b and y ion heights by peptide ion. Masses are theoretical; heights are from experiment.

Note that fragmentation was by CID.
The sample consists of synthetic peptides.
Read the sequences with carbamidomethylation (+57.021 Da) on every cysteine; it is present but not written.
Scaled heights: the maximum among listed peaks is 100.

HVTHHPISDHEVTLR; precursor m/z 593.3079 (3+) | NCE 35
175.119 5 y1
195.129 1 y3++
237.135 15 b2
238.124 3 b4++
288.203 1 y2
306.654 5 b5++
309.184 1 y5++
338.182 3 b3
355.180 4 b6++
377.714 10 y6++
389.251 4 y3
411.722 9 b7++
435.227 1 y7++
455.238 1 b8++
475.241 8 b4
478.743 14 y8++
488.319 12 y4
512.752 15 b9++
535.285 5 y9++
581.281 21 b10++
583.812 83 y10++
612.300 21 b5
617.362 9 y5
645.802 6 b11++
652.341 31 y11++
695.337 4 b12++
709.353 1 b6
720.871 11 y12++
745.860 1 b13++
754.421 15 y6
771.395 100 y13++
802.402 10 b14++
820.929 23 y14++
822.437 2 b7
869.448 4 y7
909.469 1 b8
956.480 17 y8
1024.496 4 b9
1069.564 3 y9
1166.616 20 y10
1303.675 1 y11

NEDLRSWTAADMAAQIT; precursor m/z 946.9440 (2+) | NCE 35
359.120 1 b3
361.208 2 y3
432.245 2 y4
472.204 1 b4
503.282 2 y5
537.254 1 b9++
628.305 6 b5
630.286 6 b11++
634.323 2 y6
695.806 1 b12++
711.346 1 y13++
715.337 3 b6
731.325 11 b13++
749.350 5 y7
766.844 15 b14++
767.888 4 y14++
820.387 4 y8
825.401 2 y15++
830.873 50 b15++
887.415 100 b16++
891.424 5 y9
901.416 10 b7
992.472 3 y10
1002.464 10 b8
1073.501 11 b9
1144.538 17 b10
1178.551 2 y11
1259.565 8 b11
1265.583 2 y12
1390.606 8 b12
1421.684 2 y13
1461.643 10 b13
1532.680 10 b14
1534.768 3 y14
1649.795 1 y15
1660.738 1 b15

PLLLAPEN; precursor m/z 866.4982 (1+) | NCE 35
262.103 1 y2
324.228 13 b3
359.156 22 y3
430.193 14 y4
437.312 14 b4
508.349 100 b5
543.277 4 y5
605.402 3 b6
656.361 4 y6
734.445 9 b7
769.445 1 y7

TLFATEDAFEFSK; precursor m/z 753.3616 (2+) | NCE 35
215.139 4 b2
234.145 5 y2
362.207 17 b3
364.684 1 y6++
381.213 17 y3
433.245 12 b4
486.719 1 y8++
510.256 25 y4
534.292 6 b5
537.243 3 y9++
646.296 100 y11++
657.324 20 y5
663.335 8 b6
702.838 4 y12++
728.361 16 y6
778.362 6 b7
843.388 39 y7
849.399 7 b8
972.431 45 y8
996.467 10 b9
1073.479 73 y9
1125.510 14 b10
1144.516 56 y10
1272.578 11 b11
1291.584 76 y11
1359.610 6 b12
1404.668 1 y12

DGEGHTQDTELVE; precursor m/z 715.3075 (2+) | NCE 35
247.129 4 y2
299.117 1 b6++
302.098 1 b3
359.120 1 b4
360.213 3 y3
363.146 1 b7++
420.660 1 b8++
471.183 1 b9++
489.255 1 y4
496.179 1 b5
535.705 7 b10++
590.303 1 y5
592.247 71 b11++
597.226 1 b6
629.283 1 y11++
641.781 100 b12++
657.794 2 y12++
705.330 1 y6
725.285 1 b7
833.389 1 y7
840.312 2 b8
934.436 1 y8
941.360 3 b9
1070.402 8 b10
1071.495 4 y9
1128.517 1 y10
1183.486 19 b11
1282.555 2 b12

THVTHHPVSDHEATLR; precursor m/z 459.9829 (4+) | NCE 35
175.119 5 y1
195.129 8 y3++
220.119 1 b4++
239.114 21 b2
242.801 1 y6+++
288.203 4 y2
288.648 4 b5++
295.169 1 y5++
310.154 1 y8+++
332.839 1 b9+++
338.182 7 b3
343.177 15 y9+++
357.178 33 b6++
363.698 12 y6++
371.181 1 b10+++
375.528 35 y10+++
389.251 11 y3
405.704 1 b7++
416.867 23 b11+++
421.212 28 y7++
421.214 28 y11+++
439.230 4 b4
455.238 1 b8++
460.288 1 y4
464.728 4 y8++
466.901 8 y12+++
483.560 8 b13+++
498.754 1 b9++
500.583 14 y13+++
514.262 6 y9++
517.243 2 b14+++
533.606 68 y14+++
554.938 4 b15+++
556.268 20 b10++
562.788 100 y10++
576.289 18 b5
579.292 1 y15+++
589.330 18 y5
624.797 13 b11++
631.318 8 y11++
689.318 1 b12++
699.847 2 y12++
713.348 9 b6
724.837 1 b13++
726.389 2 y6
775.361 1 b14++
841.416 1 y7
868.435 1 y15++
909.469 1 b8
928.448 4 y8
996.501 1 b9
1027.517 1 y9
1111.528 1 b10
1124.569 1 y10

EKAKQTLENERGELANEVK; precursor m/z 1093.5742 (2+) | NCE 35
329.182 1 b3
375.224 1 y3
457.277 1 b4
489.267 3 y4
508.280 1 y9++
560.304 4 y5
585.336 1 b5
586.301 1 b10++
629.823 1 y11++
664.352 1 b11++
673.388 9 y6
686.383 1 b6
692.863 1 b12++
694.344 1 y12++
750.886 1 y13++
757.384 1 b13++
799.467 3 b7
801.410 1 y14++
802.430 1 y7
813.926 2 b14++
849.444 3 b15++
859.452 7 y8
865.439 4 y15++
906.466 9 b16++
928.510 7 b8
929.487 16 y16++
965.005 23 y17++
970.987 48 b17++
1015.553 12 y9
1020.521 100 b18++
1029.053 37 y18++
1042.553 3 b9
1144.596 5 y10
1171.595 6 b10
1258.639 16 y11
1327.696 5 b11
1384.718 1 b12
1387.681 8 y12
1500.765 7 y13
1513.760 9 b13
1601.813 13 y14
1626.845 6 b14
1697.882 5 b15
1729.871 6 y15
1811.925 3 b16
1857.966 1 y16
1929.004 1 y17
1940.967 1 b17

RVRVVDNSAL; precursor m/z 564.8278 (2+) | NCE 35
203.139 1 y2
256.177 3 b2
290.171 1 y3
305.711 3 b5++
363.224 100 b6++
404.214 1 y4
412.278 4 b3
420.246 6 b7++
437.243 1 y8++
463.762 7 b8++
486.777 1 y9++
499.281 13 b9++
511.346 1 b4
519.241 1 y5
610.415 2 b5
618.309 1 y6
717.378 1 y7
725.442 3 b6
839.485 1 b7
873.479 1 y8
926.517 1 b8
972.547 1 y9
997.554 1 b9

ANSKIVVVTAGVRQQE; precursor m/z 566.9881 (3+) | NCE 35
186.087 1 b2
201.111 1 b4++
273.119 1 b3
276.119 4 y2
280.643 1 y4++
307.187 1 b6++
330.177 3 y5++
356.721 2 b7++
358.688 7 y6++
394.206 11 y7++
401.214 2 b4
404.178 7 y3
406.255 7 b8++
444.730 17 y8++
456.779 22 b9++
492.298 23 b10++
494.265 9 y9++
514.298 2 b5
520.809 39 b11++
560.279 16 y4
570.343 1 b12++
593.333 1 y11++
613.367 4 b6
648.393 38 b13++
659.347 19 y5
712.423 49 b14++
712.435 49 b7
716.369 61 y6
757.438 3 y14++
776.452 100 b15++
787.406 10 y7
811.504 15 b8
814.460 1 y15++
888.453 10 y8
912.551 5 b9
983.588 3 b10
987.522 2 y9
1040.610 5 b11
1139.678 1 b12
1295.779 1 b13

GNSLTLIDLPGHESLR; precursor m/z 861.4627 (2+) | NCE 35
259.104 1 b3
288.203 1 y2
372.188 1 b4
375.235 3 y3
454.751 1 y8++
473.235 1 b5
504.278 4 y4
512.265 1 y9++
586.320 4 b6
625.349 4 y11++
641.337 4 y5
674.349 1 b13++
675.872 7 y12++
698.358 6 y6
699.404 5 b7
717.865 1 b14++
732.414 3 y13++
774.407 1 b15++
775.930 5 y14++
795.411 100 y7
814.430 8 b8
832.952 1 y15++
908.495 41 y8
927.515 10 b9
1023.522 68 y9
1024.567 24 b10
1081.589 1 b11
1136.606 37 y10
1218.648 3 b12
1249.690 14 y11
1347.690 3 b13
1350.738 9 y12
1434.722 1 b14
1463.822 1 y13
1547.806 2 b15
1550.854 1 y14

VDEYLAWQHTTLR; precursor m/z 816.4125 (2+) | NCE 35
288.203 2 y2
344.145 7 b3
378.212 1 y6++
389.251 10 y3
471.251 2 y7++
490.298 21 y4
506.770 13 y8++
507.209 13 b4
563.312 9 y9++
620.293 6 b5
622.291 2 b10++
627.357 52 y5
644.844 27 y10++
672.815 1 b11++
691.330 12 b6
709.365 55 y11++
729.357 3 b12++
755.416 53 y6
766.878 9 y12++
877.409 9 b7
941.495 89 y7
1005.468 9 b8
1012.532 100 y8
1125.616 28 y9
1142.526 15 b9
1243.574 8 b10
1288.680 5 y10
1344.622 5 b11
1417.722 1 y11
1457.706 6 b12
1532.749 1 y12